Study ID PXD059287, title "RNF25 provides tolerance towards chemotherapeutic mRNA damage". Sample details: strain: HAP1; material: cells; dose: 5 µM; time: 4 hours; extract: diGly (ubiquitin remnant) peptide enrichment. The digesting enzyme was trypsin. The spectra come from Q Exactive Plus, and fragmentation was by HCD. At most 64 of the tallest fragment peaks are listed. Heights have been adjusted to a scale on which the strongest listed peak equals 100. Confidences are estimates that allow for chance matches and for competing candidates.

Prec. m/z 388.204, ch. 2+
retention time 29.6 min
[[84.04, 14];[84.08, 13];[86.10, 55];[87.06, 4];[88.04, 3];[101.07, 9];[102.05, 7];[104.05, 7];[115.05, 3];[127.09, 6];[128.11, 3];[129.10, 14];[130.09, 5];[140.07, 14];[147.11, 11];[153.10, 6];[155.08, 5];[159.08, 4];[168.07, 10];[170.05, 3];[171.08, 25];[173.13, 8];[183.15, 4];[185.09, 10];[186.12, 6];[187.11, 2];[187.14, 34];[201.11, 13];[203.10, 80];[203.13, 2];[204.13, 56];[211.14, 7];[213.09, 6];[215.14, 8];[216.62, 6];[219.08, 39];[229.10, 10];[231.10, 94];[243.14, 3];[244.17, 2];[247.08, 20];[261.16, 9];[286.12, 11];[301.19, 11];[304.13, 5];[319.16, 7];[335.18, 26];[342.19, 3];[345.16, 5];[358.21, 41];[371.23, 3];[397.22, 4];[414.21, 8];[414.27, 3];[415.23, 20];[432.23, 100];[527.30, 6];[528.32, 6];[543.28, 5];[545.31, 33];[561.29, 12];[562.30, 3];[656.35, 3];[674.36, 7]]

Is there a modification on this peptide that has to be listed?
No, none.

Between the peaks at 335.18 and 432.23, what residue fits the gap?
The step is 97.05; proline (P) has residue mass 97.05 and matches it.

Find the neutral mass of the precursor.
The value is 774.393 Da, the product of (m/z − 1.00728) and 2.

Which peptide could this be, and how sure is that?
1) TEIPMGK, probability 99%

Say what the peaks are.
147.11 (y1), 204.13 (y2), 335.18 (y3), 432.23 (y4), 216.62 (y4²⁺), 545.31 (y5), 231.10 (b2), 129.10 (y1-H2O), 130.09 (y1-NH3), 186.12 (y2-H2O), 187.11 (y2-NH3), 414.21 (y4-H2O), 656.35 (y6-H2O), 213.09 (b2-H2O), 203.10 (a2), 183.15 (internal IP-CO), 201.11 (internal PM-CO), 211.14 (internal IP), 215.14 (internal EI-CO), 229.10 (internal PM), 243.14 (internal EI), 286.12 (internal PMG), 342.19 (internal IPM), 84.04 (imm(E-H2O)), 84.08 (imm(K-NH3)), 86.10 (imm(L/I)), 102.05 (imm(E)), 104.05 (imm(M))